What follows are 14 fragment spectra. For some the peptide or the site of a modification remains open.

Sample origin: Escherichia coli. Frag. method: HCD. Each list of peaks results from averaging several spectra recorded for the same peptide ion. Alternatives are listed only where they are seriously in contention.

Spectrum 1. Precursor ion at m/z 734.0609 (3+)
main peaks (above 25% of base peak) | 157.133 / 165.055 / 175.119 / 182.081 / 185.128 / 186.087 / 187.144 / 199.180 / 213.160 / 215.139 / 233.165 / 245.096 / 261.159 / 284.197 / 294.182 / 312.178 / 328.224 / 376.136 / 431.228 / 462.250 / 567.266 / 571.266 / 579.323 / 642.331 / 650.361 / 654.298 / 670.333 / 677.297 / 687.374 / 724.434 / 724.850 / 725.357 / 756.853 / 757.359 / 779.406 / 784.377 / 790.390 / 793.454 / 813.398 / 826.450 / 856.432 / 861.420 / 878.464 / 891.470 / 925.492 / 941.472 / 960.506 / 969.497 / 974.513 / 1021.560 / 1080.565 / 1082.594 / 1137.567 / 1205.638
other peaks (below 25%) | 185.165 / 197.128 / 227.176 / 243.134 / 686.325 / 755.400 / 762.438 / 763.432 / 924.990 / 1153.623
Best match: AIVM(+15.99)PN(+0.98)LAPPVTTVEAAVAYR (secure, 99%)
Marked peaks: 175.119 y(1), 579.323 y(5), 650.361 y(6), 779.406 y(7), 878.464 y(8), 1080.565 y(10), 687.374 y(13)++, 185.128 b(2), 284.197 b(3), 431.228 b(4), 763.432 b(8)-CH4SO, 157.133 a(2), 294.182 PPV internal

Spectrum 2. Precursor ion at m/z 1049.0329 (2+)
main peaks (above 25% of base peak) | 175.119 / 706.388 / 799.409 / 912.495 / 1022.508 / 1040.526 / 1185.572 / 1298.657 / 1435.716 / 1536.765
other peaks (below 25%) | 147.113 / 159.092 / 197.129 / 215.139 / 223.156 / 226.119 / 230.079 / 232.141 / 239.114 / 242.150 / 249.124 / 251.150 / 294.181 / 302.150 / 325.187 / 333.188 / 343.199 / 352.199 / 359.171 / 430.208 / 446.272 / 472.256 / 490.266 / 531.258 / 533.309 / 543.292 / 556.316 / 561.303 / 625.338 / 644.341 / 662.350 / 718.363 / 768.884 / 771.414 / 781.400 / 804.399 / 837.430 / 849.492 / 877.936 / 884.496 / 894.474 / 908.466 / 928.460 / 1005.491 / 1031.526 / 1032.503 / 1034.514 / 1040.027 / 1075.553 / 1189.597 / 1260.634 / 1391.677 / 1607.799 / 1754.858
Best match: AGITFATHLYNAMPYITGR (secure, 99%)
Marked peaks: 175.119 y(1), 232.141 y(2), 333.188 y(3), 446.272 y(4), 706.388 y(6), 837.430 y(7), 908.466 y(8), 1022.508 y(9), 1185.572 y(10), 1298.657 y(11), 1435.716 y(12), 718.363 y(12)++, 1536.765 y(13), 768.884 y(13)++, 1607.799 y(14), 804.399 y(14)++, 1754.858 y(15), 877.936 y(15)++, 928.460 y(16)++, 242.150 b(3), 343.199 b(4), 490.266 b(5), 561.303 b(6), 662.350 b(7), 799.409 b(8), 912.495 b(9), 1075.553 b(10), 1189.597 b(11), 1260.634 b(12), 1391.677 b(13), 1005.491 y(9)-NH3, 325.187 b(4)-H2O, 472.256 b(5)-H2O, 543.292 b(6)-H2O, 644.341 b(7)-H2O, 781.400 b(8)-H2O, 533.309 a(6), 771.414 a(8), 884.496 a(9), 1040.027 p-H2O++, 1040.526 p-NH3++, 197.129 IT-H2O internal, 215.139 IT internal, 223.156 HL-CO internal, 239.114 TH internal, 249.124 TF internal, 251.150 HL internal, 352.199 THL internal

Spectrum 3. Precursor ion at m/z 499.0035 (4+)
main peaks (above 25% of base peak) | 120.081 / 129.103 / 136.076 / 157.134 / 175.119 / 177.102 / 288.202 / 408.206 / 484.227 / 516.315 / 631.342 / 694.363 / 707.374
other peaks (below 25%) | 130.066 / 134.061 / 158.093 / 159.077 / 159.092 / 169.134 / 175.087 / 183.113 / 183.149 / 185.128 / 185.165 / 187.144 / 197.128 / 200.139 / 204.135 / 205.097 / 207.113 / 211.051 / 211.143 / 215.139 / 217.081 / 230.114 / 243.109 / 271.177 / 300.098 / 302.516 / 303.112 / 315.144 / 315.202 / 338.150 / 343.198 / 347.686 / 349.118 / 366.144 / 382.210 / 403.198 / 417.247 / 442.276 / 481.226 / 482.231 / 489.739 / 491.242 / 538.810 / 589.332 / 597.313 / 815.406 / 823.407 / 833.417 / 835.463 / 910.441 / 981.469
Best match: ALAGNMNINLASEPIGHDR (probable, 90%)
Marked peaks: 175.119 y(1), 484.227 y(4), 597.313 y(5), 694.363 y(6), 347.686 y(6)++, 823.407 y(7), 910.441 y(8), 981.469 y(9), 491.242 y(9)++, 185.128 b(2), 158.093 y(1)-NH3, 403.198 y(7)-H2O++, 157.134 a(2), 243.109 AGN internal, 303.112 GNM internal

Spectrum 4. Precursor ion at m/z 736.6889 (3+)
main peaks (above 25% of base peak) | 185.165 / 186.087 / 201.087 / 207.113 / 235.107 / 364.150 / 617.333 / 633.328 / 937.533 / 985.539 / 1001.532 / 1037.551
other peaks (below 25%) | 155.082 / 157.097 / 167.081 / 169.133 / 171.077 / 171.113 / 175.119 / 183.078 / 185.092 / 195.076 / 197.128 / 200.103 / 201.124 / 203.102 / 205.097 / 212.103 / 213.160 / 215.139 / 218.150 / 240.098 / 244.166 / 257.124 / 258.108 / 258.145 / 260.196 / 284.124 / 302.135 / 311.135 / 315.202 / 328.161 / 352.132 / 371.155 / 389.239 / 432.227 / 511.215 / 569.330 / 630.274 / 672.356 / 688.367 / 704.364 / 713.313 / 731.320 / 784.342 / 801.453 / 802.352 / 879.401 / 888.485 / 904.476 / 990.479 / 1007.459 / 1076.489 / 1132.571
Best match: AETSSATTAQQM(+15.99)PSLAPMLEK (probable, 90%)
Marked peaks: 389.239 y(3), 617.333 y(5), 688.367 y(6), 801.453 y(7), 888.485 y(8), 985.539 y(9), 1132.571 y(10), 201.087 b(2), 302.135 b(3), 1076.489 b(11), 258.145 y(2)-H2O, 183.078 b(2)-H2O, 284.124 b(3)-H2O, 371.155 b(4)-H2O, 630.274 b(7)-H2O, 731.320 b(8)-H2O, 802.352 b(9)-H2O, 328.161 AQQ internal

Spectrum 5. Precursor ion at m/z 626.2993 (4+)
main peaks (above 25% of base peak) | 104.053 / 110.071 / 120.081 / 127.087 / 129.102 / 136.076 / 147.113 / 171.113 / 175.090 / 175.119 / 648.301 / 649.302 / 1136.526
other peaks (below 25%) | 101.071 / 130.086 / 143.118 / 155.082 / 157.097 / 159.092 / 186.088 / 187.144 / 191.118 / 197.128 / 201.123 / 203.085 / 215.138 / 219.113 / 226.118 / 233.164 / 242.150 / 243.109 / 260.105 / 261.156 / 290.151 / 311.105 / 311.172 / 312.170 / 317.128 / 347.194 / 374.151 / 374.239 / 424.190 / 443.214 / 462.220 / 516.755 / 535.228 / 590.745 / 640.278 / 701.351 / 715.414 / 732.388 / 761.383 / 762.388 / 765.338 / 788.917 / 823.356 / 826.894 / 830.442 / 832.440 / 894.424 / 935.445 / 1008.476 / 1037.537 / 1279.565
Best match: AMGGMAAFIPSKDEEHN(+0.98)NQVLNK (favoured, 80%) / AMGGMAAFIPSKDEEHNN(+0.98)QVLNK (outside chance, 5%)
Marked peaks (best match): 147.113 y(1), 261.156 y(2), 374.239 y(3), 715.414 y(6), 830.442 y(7), 826.894 y(14)++, 203.085 b(2), 260.105 b(3), 317.128 b(4), 129.102 y(1)-H2O, 130.086 y(1)-NH3, 175.090 a(2), 290.151 AAF internal, 101.071 imm. Q, 104.053 imm. M, 110.071 imm. H, 120.081 imm. F

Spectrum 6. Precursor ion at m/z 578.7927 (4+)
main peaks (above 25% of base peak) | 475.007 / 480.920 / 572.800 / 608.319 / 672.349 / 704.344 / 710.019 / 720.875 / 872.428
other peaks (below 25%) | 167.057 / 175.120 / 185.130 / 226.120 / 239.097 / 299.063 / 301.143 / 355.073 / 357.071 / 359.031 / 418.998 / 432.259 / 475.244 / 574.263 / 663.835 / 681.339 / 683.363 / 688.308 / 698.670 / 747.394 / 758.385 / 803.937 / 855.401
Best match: ALSTRNDNPQAASRPWDKER (probable, 90%)
Marked peaks: 175.120 y(1), 432.259 y(3), 572.800 y(9)++, 608.319 y(10)++, 672.349 y(11)++, 720.875 y(12)++, 480.920 y(12)+++, 710.019 y(18)+++, 185.130 b(2), 758.385 b(7), 872.428 b(8), 855.401 b(8)-NH3, 226.120 PQ internal

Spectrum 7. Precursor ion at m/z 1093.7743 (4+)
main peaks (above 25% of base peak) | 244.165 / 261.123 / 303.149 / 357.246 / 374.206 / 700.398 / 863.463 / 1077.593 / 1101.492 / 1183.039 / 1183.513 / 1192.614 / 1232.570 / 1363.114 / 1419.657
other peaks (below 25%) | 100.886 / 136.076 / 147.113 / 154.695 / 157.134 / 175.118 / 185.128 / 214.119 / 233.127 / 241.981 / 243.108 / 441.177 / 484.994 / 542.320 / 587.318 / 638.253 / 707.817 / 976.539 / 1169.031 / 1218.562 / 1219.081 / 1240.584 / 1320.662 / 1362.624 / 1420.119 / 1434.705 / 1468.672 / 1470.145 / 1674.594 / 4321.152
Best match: ALSQFMLDLHTEQHGYSEN(+0.98)YVPYLVN(+0.98)QDTLYGTGQLPK (probable, 85%)
Marked peaks: 147.113 y(1), 244.165 y(2), 357.246 y(3), 542.320 y(5), 700.398 y(7), 863.463 y(8), 976.539 y(9), 1077.593 y(10), 1192.614 y(11), 1320.662 y(12), 185.128 b(2), 1183.513 b(20)++, 1363.114 b(23)++, 1419.657 b(24)++, 1240.584 b(11)-NH3, 157.134 a(2), 233.127 PY-CO internal, 261.123 PY internal, 374.206 PYL internal, 136.076 imm. Y

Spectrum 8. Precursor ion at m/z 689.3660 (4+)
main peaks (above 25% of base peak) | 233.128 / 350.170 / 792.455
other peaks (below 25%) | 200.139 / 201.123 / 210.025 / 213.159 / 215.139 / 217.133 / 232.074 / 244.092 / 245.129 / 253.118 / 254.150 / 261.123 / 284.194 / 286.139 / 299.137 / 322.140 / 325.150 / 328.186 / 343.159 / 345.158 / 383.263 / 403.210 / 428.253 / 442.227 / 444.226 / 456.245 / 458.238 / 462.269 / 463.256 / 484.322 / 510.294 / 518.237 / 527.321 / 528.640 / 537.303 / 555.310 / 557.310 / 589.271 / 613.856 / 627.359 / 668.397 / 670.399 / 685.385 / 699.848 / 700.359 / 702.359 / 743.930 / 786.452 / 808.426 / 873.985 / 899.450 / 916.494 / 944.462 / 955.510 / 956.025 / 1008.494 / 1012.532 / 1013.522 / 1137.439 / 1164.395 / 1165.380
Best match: AGVPAGVFN(+0.98)VVTGSAGAVGNELTSNPLVR (uncertain, 50%) / AGVPAGVFNVVTGSAGAVGN(+0.98)ELTSNPLVR (outside chance, 10%)
Marked peaks (best match): 484.322 y(4), 685.385 y(6), 786.452 y(7), 1012.532 b(11), 668.397 y(6)-NH3, 200.139 a(3), 1013.522 b(11) isotope

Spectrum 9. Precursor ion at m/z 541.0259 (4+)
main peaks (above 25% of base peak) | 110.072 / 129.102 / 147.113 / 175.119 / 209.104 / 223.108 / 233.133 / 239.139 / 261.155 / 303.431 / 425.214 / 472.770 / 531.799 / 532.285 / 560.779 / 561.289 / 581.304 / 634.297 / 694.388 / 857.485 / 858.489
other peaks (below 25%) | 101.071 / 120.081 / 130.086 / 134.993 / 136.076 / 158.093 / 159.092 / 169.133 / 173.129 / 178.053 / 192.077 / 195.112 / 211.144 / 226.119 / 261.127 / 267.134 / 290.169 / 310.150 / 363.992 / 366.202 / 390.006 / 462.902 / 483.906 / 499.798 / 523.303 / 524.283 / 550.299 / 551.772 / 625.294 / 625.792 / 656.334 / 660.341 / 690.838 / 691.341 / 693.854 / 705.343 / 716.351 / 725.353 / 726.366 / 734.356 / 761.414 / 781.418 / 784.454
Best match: AHTIGTRPDNGM(+15.99)LSLGVSYR (secure, 99%)
Marked peaks: 175.119 y(1), 425.214 y(3), 524.283 y(4), 694.388 y(6), 781.418 y(7), 561.289 y(15)+++, 209.104 b(2), 310.150 b(3), 581.304 b(6), 560.779 b(11)++, 634.297 b(12)++, 690.838 b(13)++, 734.356 b(14)++, 158.093 y(1)-NH3, 551.772 b(11)-H2O++, 625.294 b(12)-H2O++, 725.353 b(14)-H2O++, 233.133 M(+15.99)L-CO internal, 261.127 M(+15.99)L internal, 110.072 imm. H, 136.076 imm. Y, 625.792 b(12)-H2O++ isotope, 691.341 b(13)++ isotope

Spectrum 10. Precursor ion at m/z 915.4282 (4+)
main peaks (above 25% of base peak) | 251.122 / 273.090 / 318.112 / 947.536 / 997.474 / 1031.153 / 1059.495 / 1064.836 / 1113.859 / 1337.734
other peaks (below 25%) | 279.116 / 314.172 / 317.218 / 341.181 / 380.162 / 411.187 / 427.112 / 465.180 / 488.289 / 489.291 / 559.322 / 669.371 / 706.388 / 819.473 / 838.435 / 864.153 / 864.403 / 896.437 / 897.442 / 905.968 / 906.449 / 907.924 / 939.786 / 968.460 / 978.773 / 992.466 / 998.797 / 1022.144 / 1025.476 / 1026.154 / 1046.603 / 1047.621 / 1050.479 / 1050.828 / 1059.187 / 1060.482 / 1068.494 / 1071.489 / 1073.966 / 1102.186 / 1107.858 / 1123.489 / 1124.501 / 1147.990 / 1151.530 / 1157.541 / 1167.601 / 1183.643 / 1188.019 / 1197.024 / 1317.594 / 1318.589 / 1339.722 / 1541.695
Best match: AMFTTSSEN(+0.98)REYC(+57.02)IKPMNC(+57.02)PGHVQIFNQGLK (uncertain, 45%) / AMFTTSSENREYC(+57.02)IKPMN(+0.98)C(+57.02)PGHVQIFNQGLK (uncertain, 45%)
Marked peaks (best match): 317.218 y(3), 559.322 y(5), 706.388 y(6), 819.473 y(7), 947.536 y(8), 1046.603 y(9), 1337.734 y(12), 669.371 y(12)++, 1541.695 b(26)-H2O++, 1047.621 y(9) isotope

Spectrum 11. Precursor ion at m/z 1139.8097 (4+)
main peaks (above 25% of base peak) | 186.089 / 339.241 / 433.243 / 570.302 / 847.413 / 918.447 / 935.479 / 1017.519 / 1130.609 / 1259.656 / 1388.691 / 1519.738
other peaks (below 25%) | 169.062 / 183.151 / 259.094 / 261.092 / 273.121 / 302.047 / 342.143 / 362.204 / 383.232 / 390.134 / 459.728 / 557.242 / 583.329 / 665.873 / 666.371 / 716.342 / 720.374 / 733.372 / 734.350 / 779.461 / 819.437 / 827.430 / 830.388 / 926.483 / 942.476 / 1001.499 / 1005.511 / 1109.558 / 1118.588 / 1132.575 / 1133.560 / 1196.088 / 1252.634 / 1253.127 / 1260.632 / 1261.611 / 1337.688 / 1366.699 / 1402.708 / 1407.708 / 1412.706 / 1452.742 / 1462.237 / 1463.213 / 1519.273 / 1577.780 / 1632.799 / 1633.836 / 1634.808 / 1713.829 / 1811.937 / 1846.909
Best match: ANSSTTTAAEPLKMSYVEGLLSSN(+0.98)QKDVLMEEIVANYHANTK (secure, 99%)
Marked peaks: 362.204 y(3), 433.243 y(4), 570.302 y(5), 733.372 y(6), 847.413 y(7), 918.447 y(8), 459.728 y(8)++, 1017.519 y(9), 1130.609 y(10), 1259.656 y(11), 1388.691 y(12), 1519.738 y(13), 1632.799 y(14), 1846.909 y(16), 1109.558 y(19)++, 1253.127 y(22)++, 1402.708 y(25)++, 935.479 y(25)+++, 1811.937 y(32)++, 186.089 b(2), 273.121 b(3), 734.350 b(8), 942.476 b(27)+++, 1519.273 b(29)++, 1713.829 b(32)++, 830.388 y(7)-NH3, 1633.836 y(29)-H2O++, 169.062 b(2)-NH3, 342.143 b(4)-H2O, 716.342 b(8)-H2O, 259.094 EE internal, 261.092 ME internal, 339.241 PLK internal, 390.134 MEE internal, 720.374 PLKMSY internal

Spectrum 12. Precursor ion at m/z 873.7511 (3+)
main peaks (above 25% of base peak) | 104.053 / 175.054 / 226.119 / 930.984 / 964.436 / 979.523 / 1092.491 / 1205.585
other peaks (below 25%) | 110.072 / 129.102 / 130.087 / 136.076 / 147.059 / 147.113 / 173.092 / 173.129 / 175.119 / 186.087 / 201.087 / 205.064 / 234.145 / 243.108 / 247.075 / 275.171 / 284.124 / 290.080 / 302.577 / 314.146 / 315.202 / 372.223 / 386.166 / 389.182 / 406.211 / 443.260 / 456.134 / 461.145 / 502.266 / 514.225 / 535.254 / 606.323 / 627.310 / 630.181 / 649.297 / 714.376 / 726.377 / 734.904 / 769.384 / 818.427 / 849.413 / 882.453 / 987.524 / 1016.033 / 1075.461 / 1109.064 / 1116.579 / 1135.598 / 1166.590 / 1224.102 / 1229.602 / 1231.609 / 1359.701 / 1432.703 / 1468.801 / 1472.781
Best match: AEGQQLVN(+0.98)QAM(+15.99)GGILQDSINEMGAK (secure, 99%)
Marked peaks: 147.113 y(1), 275.171 y(3), 406.211 y(4), 535.254 y(5), 649.297 y(6), 849.413 y(8), 964.436 y(9), 1092.491 y(10), 1205.585 y(11), 1432.703 y(14), 201.087 b(2), 386.166 b(4), 514.225 b(5), 627.310 b(6), 726.377 b(7), 129.102 y(1)-H2O, 130.087 y(1)-NH3, 389.182 y(4)-NH3, 1075.461 y(10)-NH3, 173.092 a(2), 314.146 GQQ internal, 104.053 imm. M

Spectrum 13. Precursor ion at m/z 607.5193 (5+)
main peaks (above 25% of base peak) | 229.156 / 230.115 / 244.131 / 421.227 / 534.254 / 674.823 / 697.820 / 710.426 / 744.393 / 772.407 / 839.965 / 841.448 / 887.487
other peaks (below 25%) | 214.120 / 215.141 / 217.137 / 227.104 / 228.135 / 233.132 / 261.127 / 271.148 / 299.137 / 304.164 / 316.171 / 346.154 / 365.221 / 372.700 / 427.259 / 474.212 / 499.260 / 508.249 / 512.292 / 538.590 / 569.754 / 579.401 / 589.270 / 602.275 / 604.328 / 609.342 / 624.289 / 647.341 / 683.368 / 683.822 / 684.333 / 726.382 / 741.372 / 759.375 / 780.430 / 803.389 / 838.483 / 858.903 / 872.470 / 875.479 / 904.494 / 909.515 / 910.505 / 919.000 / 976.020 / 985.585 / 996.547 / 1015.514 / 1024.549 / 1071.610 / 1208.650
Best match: AIMASDLGLNPNSAGSDIRVPLPPLTEER (secure, 99%)
Marked peaks: 304.164 y(2), 534.254 y(4), 647.341 y(5), 744.393 y(6), 372.700 y(6)++, 841.448 y(7), 421.227 y(7)++, 710.426 y(12)++, 512.292 y(13)+++, 839.965 y(15)++, 875.479 y(16)++, 919.000 y(17)++, 976.020 y(18)++, 1024.549 y(19)++, 683.368 y(19)+++, 316.171 b(3), 589.270 b(6), 759.375 b(8), 726.382 y(6)-H2O, 741.372 b(8)-H2O, 215.141 LT internal, 228.135 LN internal, 299.137 PNS internal

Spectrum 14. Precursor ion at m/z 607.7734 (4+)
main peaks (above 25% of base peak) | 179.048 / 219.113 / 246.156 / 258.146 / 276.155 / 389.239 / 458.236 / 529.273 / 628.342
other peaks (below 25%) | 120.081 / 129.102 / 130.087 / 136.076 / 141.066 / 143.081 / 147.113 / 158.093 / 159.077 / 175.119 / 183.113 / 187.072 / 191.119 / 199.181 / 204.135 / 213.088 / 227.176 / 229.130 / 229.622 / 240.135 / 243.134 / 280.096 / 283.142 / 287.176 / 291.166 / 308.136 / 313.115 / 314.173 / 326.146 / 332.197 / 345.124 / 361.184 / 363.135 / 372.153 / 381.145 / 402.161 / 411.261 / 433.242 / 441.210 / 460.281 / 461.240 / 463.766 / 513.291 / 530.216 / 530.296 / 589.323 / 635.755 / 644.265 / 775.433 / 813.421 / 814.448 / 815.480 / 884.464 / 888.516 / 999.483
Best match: ADSGAQSNN(+0.98)GQANAAADAGQVAPDAR (favoured, 65%) / ADSGAQSN(+0.98)NGQANAAADAGQVAPDAR (outside chance, 15%) / ADSGAQSNNGQAN(+0.98)AAADAGQVAPDAR (outside chance, 10%)
Marked peaks (best match): 175.119 y(1), 246.156 y(2), 361.184 y(3), 458.236 y(4), 229.622 y(4)++, 529.273 y(5), 628.342 y(6), 813.421 y(8), 884.464 y(9), 999.483 y(10), 187.072 b(2), 402.161 b(5), 530.216 b(6), 158.093 y(1)-NH3, 229.130 y(2)-NH3, 441.210 y(4)-NH3, 313.115 b(4)-H2O, 159.077 a(2), 143.081 AA internal, 213.088 PD internal, 372.153 N(+0.98)GQA internal